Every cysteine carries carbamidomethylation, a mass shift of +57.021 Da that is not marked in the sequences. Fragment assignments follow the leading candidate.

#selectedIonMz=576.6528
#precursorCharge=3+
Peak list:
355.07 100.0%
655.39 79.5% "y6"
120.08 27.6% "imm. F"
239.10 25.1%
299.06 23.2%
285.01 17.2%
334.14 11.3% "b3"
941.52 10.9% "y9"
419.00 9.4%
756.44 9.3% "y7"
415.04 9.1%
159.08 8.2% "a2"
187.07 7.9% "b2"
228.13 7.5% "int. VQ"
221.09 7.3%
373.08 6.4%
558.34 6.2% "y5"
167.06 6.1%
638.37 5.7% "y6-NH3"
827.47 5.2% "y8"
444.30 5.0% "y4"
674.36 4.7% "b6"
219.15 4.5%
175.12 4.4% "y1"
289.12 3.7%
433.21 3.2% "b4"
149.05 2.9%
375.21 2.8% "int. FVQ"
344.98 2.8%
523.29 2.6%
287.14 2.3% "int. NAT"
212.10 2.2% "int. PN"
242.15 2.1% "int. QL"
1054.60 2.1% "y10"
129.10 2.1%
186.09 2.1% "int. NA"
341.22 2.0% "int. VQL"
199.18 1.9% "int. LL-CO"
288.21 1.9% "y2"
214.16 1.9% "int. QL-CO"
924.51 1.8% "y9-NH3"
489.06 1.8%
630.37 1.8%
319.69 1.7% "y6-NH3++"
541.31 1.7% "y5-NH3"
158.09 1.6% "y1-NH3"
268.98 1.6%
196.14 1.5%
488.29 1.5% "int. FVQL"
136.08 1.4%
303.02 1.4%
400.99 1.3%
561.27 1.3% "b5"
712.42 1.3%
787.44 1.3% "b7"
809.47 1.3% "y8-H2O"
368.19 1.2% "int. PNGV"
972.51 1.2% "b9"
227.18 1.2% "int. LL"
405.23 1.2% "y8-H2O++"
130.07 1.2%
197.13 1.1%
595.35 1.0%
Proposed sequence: DAFVQLLNATPNGVIR - 0.99
Calculated mass: 1726.9366 Da
Mass error: -0.0 ppm
Intensity explained: 50%
Bonds covered: 13 of 15
Species: Enterobacter cloacae
Precursor neutral mass: 1726.937 Da
Residues the ladder does not order: D1-A2, G13-V14

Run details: The biological material was derived from Enterobacter cloacae. Enzyme used for proteolysis: trypsin. Note that the instrument was Q Exactive Plus. These are deconvoluted peaks, so an ion of higher charge, the precursor included, can appear at its 1+ m/z.